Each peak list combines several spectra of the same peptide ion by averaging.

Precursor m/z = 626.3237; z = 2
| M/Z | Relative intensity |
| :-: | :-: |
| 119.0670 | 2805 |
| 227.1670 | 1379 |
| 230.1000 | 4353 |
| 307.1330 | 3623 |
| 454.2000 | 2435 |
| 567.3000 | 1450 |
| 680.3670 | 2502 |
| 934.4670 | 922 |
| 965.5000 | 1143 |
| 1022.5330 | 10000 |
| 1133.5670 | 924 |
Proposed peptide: TQGGDILLFC(cam)K
Confidence: 99%
Next best: none found
Mods: carbamidomethylation on C10
Share of listed intensity explained: 70%
Fragment assignments: y2 = 307.1330; y3 = 454.2000; y4 = 567.3000; y5 = 680.3670; y8 = 965.5000; y9 = 1022.5330; y10-17 = 1133.5670

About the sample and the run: Taxon: Rattus norvegicus. Fragmentation technique: CID.